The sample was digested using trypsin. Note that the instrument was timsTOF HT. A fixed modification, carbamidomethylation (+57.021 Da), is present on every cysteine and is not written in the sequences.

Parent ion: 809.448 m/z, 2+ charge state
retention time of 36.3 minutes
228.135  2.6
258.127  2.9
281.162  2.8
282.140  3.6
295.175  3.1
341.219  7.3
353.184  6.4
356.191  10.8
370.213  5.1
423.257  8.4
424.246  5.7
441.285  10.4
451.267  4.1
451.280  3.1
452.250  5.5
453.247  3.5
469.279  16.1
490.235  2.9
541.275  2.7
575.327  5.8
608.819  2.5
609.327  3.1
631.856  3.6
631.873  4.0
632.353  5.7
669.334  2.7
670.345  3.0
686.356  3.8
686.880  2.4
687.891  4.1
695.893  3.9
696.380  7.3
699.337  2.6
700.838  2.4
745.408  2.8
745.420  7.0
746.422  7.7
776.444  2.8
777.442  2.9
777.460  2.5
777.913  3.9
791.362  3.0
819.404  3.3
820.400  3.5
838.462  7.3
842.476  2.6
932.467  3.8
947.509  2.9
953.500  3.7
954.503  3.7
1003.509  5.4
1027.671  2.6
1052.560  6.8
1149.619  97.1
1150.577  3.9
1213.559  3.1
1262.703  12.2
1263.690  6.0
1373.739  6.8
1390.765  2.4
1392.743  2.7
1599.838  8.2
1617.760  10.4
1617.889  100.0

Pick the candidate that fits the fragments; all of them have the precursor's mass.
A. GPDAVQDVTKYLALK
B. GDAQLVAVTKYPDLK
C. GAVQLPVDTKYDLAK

Pick C, GAVQLPVDTKYDLAK. Number of matched b and y ions: 0 for A, 1 for B and 12 for C.

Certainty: 99%
Labelled peaks:
609.327,y5
953.500,y8
1052.560,y9
1149.619,y10
1262.703,y11
631.856,y11^2
1390.765,y12
695.893,y12^2
745.420,y13^2
228.135,b3
356.191,b4
469.279,b5
1373.739,y12-NH3
686.880,y12-H2O^2
451.267,b5-H2O
452.250,b5-NH3
441.285,a5
1617.889,p
341.219,internal VQL
954.503,y8 isotope